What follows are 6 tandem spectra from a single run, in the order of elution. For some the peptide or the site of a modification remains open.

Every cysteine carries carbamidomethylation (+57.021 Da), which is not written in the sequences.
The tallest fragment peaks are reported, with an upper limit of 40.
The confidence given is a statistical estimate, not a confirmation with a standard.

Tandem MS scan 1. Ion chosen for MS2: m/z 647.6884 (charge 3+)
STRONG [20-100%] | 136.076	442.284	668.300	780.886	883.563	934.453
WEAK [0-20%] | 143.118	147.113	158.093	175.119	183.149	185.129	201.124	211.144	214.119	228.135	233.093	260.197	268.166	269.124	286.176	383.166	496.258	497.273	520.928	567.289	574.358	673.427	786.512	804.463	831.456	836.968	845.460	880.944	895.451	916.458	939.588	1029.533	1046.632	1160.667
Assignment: (+26.02)-NQGGLGDINYPLVADLKK
Estimated probability: 0.90
Modifications: an acetaldehyde adduct on the N-terminus; Bond coverage: 11 of 17; Neutral mass: 1940.043 Da
Peak annotations: 136.076 = immonium Y; 147.113 = y1; 183.149 = int(PL-CO); 211.144 = int(PL); 228.135 = int(IN); 269.124 = b2; 383.166 = b4; 442.284 = y8^2; 496.258 = b5; 574.358 = y5; 668.300 = b7; 673.427 = y6; 786.512 = y7; 836.968 = y16^2; 883.563 = y8; 1046.632 = y9; 1160.667 = y10

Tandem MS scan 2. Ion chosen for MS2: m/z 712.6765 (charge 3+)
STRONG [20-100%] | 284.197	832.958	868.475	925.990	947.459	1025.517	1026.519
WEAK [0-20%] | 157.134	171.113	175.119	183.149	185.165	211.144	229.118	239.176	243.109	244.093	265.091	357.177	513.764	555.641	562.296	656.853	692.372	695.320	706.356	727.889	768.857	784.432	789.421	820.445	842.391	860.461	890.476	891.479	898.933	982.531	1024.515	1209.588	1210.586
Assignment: GGQPLFFGEGTYANLSQTAR with a sodium ion in place of a proton (+21.982 Da) (unlocalised)
Estimated probability: 0.40
Alternative assignments: anything else [0.60]
Neutral mass: 2135.008 Da
Peak annotations: 175.119 = y1; 243.109 = b3; 562.296 = y5; 695.320 = y13^2; 768.857 = y14^2; 789.421 = y7; 842.391 = y15^2; 860.461 = y8; 898.933 = y16^2; 947.459 = y17^2

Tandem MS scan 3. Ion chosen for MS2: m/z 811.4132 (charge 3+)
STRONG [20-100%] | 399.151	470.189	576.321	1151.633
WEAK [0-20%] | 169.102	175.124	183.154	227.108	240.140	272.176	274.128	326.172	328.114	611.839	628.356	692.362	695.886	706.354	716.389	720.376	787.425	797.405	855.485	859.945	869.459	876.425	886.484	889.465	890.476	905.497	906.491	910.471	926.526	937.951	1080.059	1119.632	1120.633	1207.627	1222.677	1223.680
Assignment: LCPIETPEGPN(+0.98)AGLINSLATHAR
Estimated probability: 0.55
Alternative assignments: anything else [0.45]
Neutral mass: 2431.218 Da
Peak annotations: 720.376 = y21^3; 859.945 = y17^2; 869.459 = y8; 910.471 = y18^2; 1080.059 = y21^2; 1223.680 = y12

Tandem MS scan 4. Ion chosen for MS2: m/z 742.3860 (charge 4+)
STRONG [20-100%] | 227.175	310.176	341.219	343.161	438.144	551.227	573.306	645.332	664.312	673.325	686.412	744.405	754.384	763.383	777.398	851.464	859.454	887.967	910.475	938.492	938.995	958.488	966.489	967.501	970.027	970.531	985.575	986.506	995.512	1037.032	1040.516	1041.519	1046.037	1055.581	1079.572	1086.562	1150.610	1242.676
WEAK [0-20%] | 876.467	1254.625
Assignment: LINYCLVTGGTGPLDELAIN(+0.98)GQKEVYK
Estimated probability: 0.99
Modifications: deamidation on N20; Molecular formula: C132H212N32O43S; Bond coverage: 15 of 26; Neutral mass: 2965.515 Da
Peak annotations: 227.175 = b2; 310.176 = y2; 341.219 = b3; 438.144 = int(NYC); 551.227 = int(INYC); 573.306 = y15^3; 664.312 = b5; 754.384 = y13^2; 777.398 = b6; 851.464 = y7; 859.454 = y15^2; 876.467 = b7; 887.967 = y16^2; 938.492 = y17^2; 938.995 = y17^2 isotope; 958.488 = y18-NH3^2; 966.489 = y8; 967.501 = y8 isotope; 986.506 = y19-H2O^2; 995.512 = y19^2; 1037.032 = y20-H2O^2; 1046.037 = y20^2; 1079.572 = y9; 1086.562 = y21-H2O^2; 1150.610 = y10

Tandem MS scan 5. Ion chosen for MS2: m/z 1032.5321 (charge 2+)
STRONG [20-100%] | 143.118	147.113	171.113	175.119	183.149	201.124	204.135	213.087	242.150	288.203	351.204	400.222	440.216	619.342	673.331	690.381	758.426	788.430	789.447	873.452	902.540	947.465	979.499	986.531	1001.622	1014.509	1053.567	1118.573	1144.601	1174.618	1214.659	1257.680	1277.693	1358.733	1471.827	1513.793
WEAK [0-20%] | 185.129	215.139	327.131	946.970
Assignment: FAMN(+0.98)GALTIGTLDGANVEIR
Estimated probability: 0.55
Alternative assignments: FAMNGALTIGTLDGANVEIR with an M+1 precursor [0.35]
Neutral mass: 2063.050 Da
Peak annotations under the best match: 175.119 = y1; 242.150 = int(GAL); 288.203 = y2; 400.222 = y3-NH3; 758.426 = y7; 873.452 = y8; 986.531 = y9; 1144.601 = y11; 1257.680 = y12; 1358.733 = y13; 1471.827 = y14

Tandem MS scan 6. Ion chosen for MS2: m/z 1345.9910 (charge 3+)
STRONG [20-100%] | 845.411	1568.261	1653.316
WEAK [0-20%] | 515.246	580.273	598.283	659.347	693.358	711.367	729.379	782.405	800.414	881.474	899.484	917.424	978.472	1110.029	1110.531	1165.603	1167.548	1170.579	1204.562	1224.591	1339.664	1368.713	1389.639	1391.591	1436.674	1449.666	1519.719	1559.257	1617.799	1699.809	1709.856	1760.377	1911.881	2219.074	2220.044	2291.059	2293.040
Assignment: ESLGQTLAVPFLSLEDDGLHPDHISASPFDGEGTPTQR with an M+2 precursor
Estimated probability: 0.90
Modifications: none; Molecular formula: C176H269N47O62; Bond coverage: 15 of 37; Neutral mass: 4034.951 Da (M+2 peak)
Peak annotations: 515.246 = b5; 598.283 = b6-H2O; 659.347 = y6; 711.367 = b7-H2O; 729.379 = b7; 782.405 = b8-H2O; 800.414 = b8; 845.411 = y8; 881.474 = b9-H2O; 899.484 = b9; 1110.029 = y21^2; 1110.531 = y21^2 isotope; 1167.548 = y22^2; 1204.562 = y11; 1339.664 = precursor-NH3^3; 1389.639 = y26^2; 1449.666 = y14; 1519.719 = y28^2; 1559.257 = y29-H2O^2; 1568.261 = y29^2; 1617.799 = y30^2; 1653.316 = y31^2; 1699.809 = y16; 1709.856 = y32^2; 1760.377 = y33^2; 1911.881 = y18; 2219.074 = y21

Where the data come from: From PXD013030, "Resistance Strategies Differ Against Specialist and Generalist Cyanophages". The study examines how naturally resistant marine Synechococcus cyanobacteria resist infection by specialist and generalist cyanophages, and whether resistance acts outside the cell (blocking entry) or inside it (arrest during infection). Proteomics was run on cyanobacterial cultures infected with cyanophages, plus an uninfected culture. Conditions of this sample: organism: Synechococcus; treatment: cyanophage infection. The proteins were cleaved with trypsin. Peptides were fragmented with HCD and the spectra were recorded on Q Exactive.